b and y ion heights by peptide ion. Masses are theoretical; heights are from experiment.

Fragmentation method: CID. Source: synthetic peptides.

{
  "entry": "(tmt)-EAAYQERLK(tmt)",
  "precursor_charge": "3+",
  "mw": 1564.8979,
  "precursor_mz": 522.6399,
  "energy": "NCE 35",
  "moz": [245.184,323.234,359.213,376.276,387.755,430.250,451.785,489.360,501.287,533.316,539.280,568.835,595.822,604.353,645.461,664.350,774.503,792.409,921.452],
  "rel": [50,160,110,390,30,80,60,320,999,30,160,70,90,340,100,180,20,80,60],
  "annotation": ["y2 2+","y3 2+","b1","y1","y4 2+","b2","y5 2+","y2","b3","y6 2+","b7 2+","y7 2+","b8 2+","y8 2+","y3","b4","y4","b5","b6"]
}

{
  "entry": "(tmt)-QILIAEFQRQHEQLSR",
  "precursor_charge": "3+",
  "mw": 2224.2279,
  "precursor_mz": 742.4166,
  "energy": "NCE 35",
  "moz": [358.229,471.313,503.294,584.397,591.310,632.336,664.845,697.481,728.927,764.884,768.518,769.395,797.457,821.426,861.978,877.968,897.454,926.007,934.510,982.549,1026.065,1044.629,1328.789],
  "rel": [353,235,235,294,118,176,999,353,176,176,235,294,235,176,646,411,529,294,588,118,353,118,59],
  "annotation": ["b1","b2","y4","b3","y9 2+","y5","y10 2+","b4","b10 2+","y12 2+","b5","y6","b11 2+","y13 2+","b12 2+","y14 2+","y7","b13 2+","y15 2+","b14 2+","b15 2+","b7","b9"]
}

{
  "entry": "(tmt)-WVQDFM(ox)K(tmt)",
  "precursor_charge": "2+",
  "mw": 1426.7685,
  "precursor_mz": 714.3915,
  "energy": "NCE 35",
  "moz": [376.276,416.250,515.318,523.311,643.377,670.380,758.403,785.406,905.472,913.465,1012.534,1052.507],
  "rel": [90,230,210,20,140,490,999,80,80,170,210,40],
  "annotation": ["y1","b1","b2","y2","b3","y3","b4","y4","b5","y5","y6","b6"]
}

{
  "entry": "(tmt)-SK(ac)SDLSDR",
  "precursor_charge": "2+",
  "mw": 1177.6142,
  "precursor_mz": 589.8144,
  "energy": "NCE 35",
  "moz": [175.119,290.146,317.202,345.187,377.178,487.308,490.262,502.759,574.340,605.289,689.367,692.321,802.451,862.427,889.483,1004.510],
  "rel": [70,10,20,10,20,60,779,10,70,10,999,50,120,40,80,430],
  "annotation": ["y1","y2","b1","b4 2+","y3","b2","y4","b7 2+","b3","y5","b4","y6","b5","y7","b6","b7"]
}

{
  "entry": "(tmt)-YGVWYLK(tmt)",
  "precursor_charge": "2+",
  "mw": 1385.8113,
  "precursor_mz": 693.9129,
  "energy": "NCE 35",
  "moz": [376.276,393.234,450.255,489.360,549.323,652.423,735.403,838.502,898.466,937.571,994.592,1011.550],
  "rel": [370,170,390,330,719,569,420,999,360,200,569,330],
  "annotation": ["y1","b1","b2","y2","b3","y3","b4","y4","b5","y5","y6","b6"]
}

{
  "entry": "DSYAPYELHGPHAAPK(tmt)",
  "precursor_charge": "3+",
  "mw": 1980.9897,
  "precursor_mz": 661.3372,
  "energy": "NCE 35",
  "moz": [366.130,376.276,437.167,453.772,473.328,522.301,544.366,578.843,615.403,643.364,684.304,719.823,724.896,755.341,773.422,808.941,849.514,890.473,906.536,1076.468],
  "rel": [50,30,40,30,60,30,20,30,20,40,10,10,50,30,999,140,10,30,20,10],
  "annotation": ["b3","y1","b4","y7 2+","y2","y8 2+","y3","y9 2+","y4","y10 2+","b12 2+","b13 2+","y11 2+","b14 2+","y12 2+","y13 2+","y6","y14 2+","y7","b9"]
}

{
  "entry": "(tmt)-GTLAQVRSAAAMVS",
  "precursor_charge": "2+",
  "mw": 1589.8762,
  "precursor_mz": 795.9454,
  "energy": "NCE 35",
  "moz": [287.192,388.239,446.239,478.233,501.323,521.814,549.270,557.333,572.361,592.851,628.370,693.890,700.419,743.424,799.488,891.472,955.589,1019.530,1090.567,1113.658,1184.695,1203.651,1255.732,1304.699,1386.772],
  "rel": [20,30,30,40,50,20,20,40,50,70,460,999,100,819,20,70,10,40,60,10,10,40,40,20,40],
  "annotation": ["b1","b2","y9 2+","y5","b3","b8 2+","y6","b9 2+","b4","b10 2+","b11 2+","b12 2+","b5","b13 2+","b6","y9","b7","y10","y11","b9","b10","y12","b11","y13","b12"]
}

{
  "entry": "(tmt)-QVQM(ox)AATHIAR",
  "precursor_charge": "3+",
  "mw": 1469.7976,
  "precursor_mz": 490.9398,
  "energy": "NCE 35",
  "moz": [175.119,246.156,248.653,299.177,334.696,358.229,359.240,370.214,443.732,457.297,496.299,556.790,585.356,597.347,613.332,648.850,668.384,732.391,739.421,803.428,874.465,886.456],
  "rel": [125,187,250,187,375,312,375,187,250,500,375,250,562,999,187,125,562,125,375,125,62,125],
  "annotation": ["y1","y2","y4 2+","y5 2+","y6 2+","b1","y3","y7 2+","y8 2+","b2","y4","b8 2+","b3","y5","b9 2+","b10 2+","y6","b4","y7","b5","b6","y8"]
}

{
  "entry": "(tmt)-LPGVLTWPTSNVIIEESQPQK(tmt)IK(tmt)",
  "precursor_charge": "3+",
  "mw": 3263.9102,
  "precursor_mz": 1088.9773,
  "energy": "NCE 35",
  "moz": [343.254,376.276,423.812,440.307,489.360,497.328,536.368,596.397,600.397,643.913,708.435,709.481,772.956,810.529,829.498,846.618,886.040,935.574,974.676,992.596,996.608,1036.112,1071.729,1135.162,1194.708,1199.788,1228.202,1278.725,1281.740,1286.820,1335.268,1384.802,1388.786,1395.783,1413.312,1415.862,1445.328,1461.839,1494.852,1544.905,1607.936,1657.989,1721.020,1771.073,1850.062,1979.105],
  "rel": [90,100,10,10,20,40,120,90,20,40,70,100,40,170,80,30,70,60,180,50,260,80,450,330,30,40,190,210,20,130,180,60,70,30,20,60,200,999,70,110,60,70,20,50,30,20],
  "annotation": ["b1","y1","y3 2+","b2","y2","b3","y5 2+","b4","y6 2+","y7 2+","y8 2+","b5","y9 2+","b6","y10 2+","y3","y11 2+","y12 2+","y4","y13 2+","b7","y14 2+","y5","y16 2+","b9","y6","y17 2+","y18 2+","b10","y7","y19 2+","y20 2+","b21 2+","b11","y21 2+","y8","b22 2+","y22 2+","b12","y9","b13","y10","b14","y11","b15","b16"]
}